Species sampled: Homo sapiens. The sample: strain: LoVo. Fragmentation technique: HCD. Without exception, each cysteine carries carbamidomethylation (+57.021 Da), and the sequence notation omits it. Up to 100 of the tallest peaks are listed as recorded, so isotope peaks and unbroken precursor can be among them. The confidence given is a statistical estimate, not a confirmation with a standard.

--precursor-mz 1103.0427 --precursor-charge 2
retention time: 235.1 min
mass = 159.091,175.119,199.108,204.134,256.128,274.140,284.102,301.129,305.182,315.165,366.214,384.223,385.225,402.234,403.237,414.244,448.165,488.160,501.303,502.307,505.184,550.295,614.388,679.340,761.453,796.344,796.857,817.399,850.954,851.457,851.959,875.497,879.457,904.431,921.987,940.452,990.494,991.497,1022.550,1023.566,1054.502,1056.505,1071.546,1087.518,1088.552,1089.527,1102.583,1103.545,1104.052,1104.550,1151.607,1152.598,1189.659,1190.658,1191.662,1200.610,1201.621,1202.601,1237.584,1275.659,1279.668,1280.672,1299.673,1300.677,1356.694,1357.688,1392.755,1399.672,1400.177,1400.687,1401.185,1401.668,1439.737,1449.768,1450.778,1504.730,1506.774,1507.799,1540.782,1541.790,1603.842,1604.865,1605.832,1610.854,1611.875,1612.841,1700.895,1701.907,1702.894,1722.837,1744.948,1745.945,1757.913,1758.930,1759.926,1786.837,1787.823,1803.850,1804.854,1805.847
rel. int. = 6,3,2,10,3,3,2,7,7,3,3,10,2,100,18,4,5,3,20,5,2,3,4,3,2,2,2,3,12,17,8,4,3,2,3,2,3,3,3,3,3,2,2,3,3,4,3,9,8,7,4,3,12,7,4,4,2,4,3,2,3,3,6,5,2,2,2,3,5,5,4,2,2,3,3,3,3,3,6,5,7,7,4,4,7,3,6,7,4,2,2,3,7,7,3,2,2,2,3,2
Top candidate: WNM[Oxidation]GPPGGLQEFNFIVPTGK
ID confidence: very high, 99%
Mods: oxidation on M3; Explained intensity: 59%; Bonds covered: 16 of 19; Protein match: Far upstream element-binding protein 1 (FUBP1, Q96AE4); Taxon: Homo sapiens; Observed mass: 2204.071 Da
Ions assigned: Imm-W 159.09, internal PT 199.11, y2 204.13, internal PTG 256.13, b2-NH3 284.10, b2 301.13, y3 305.18, y4-H2O 384.22, y4-H2O isotope 385.23, y4 402.23, y4 isotope 403.24, b3 448.17, b4-NH3 488.16, y5 501.30, y5 isotope 502.31, b4 505.18, internal PPGGLQ 550.30, y6 614.39, y7 761.45, y16++ 850.95, y16++ isotope 851.46, y16++ 2nd isotope 851.96, y8 875.50, y17++ 879.46, y10 1151.61, y11 1279.67, y11 isotope 1280.67, y12 1392.76, y13 1449.77, y13 isotope 1450.78, y14 1506.77, y15 1603.84, y16 1700.90, y16 isotope 1701.91, y17 1757.91, y17 isotope 1758.93, y17 2nd isotope 1759.93, b16-NH3 1786.84, b16 1803.85, b16 isotope 1804.85, b16 2nd isotope 1805.85